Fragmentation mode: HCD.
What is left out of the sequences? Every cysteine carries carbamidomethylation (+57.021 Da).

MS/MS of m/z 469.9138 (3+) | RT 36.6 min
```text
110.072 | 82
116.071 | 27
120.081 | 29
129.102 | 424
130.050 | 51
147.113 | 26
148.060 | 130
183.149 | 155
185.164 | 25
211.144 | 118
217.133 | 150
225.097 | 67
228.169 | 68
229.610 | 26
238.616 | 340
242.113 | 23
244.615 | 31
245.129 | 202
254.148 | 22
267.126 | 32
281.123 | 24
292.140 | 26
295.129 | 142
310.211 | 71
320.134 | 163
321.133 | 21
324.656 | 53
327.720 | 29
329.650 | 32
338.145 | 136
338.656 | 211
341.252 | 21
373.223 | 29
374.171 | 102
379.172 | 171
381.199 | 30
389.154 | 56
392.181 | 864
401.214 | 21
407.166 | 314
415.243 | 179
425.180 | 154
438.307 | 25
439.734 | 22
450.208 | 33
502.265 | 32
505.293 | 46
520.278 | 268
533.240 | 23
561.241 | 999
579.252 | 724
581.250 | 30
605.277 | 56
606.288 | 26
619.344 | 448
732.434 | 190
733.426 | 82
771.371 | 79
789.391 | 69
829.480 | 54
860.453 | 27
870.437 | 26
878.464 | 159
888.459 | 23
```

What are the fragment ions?
148.06 = y1 +E, 295.13 = y2 +F, 392.18 = y3 +P, 520.28 = y4 +K, 619.34 = y5 +V, 732.43 = y6 +L, 829.48 = y7 +P, 415.24 = y7++, 338.15 = b3 +EAH, 425.18 = b4 +S, 579.25 = b6 +PG, 338.66 = b7++ +P, 789.39 = b8 +L, 888.46 = b9 +V, 130.05 = y1-H2O, 374.17 = y3-H2O, 502.27 = y4-H2O, 320.13 = b3-H2O, 407.17 = b4-H2O, 561.24 = b6-H2O, 281.12 = b6-H2O++, 329.65 = b7-H2O++, 771.37 = b8-H2O, 183.15 = internal-PL-CO, 211.14 = internal-PL, 217.13 = internal-PF-CO, 225.10 = internal-HS, 228.17 = internal-VK, 242.11 = internal-SPG, 245.13 = internal-PF, 310.21 = internal-PLV, 341.25 = internal-LVK, 373.22 = internal-KPF, 379.17 = internal-HSPG, 438.31 = internal-PLVK, 110.07 = imm H, 120.08 = imm F

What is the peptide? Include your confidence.
EAHSPGPLVKPFE
Match probability: 99%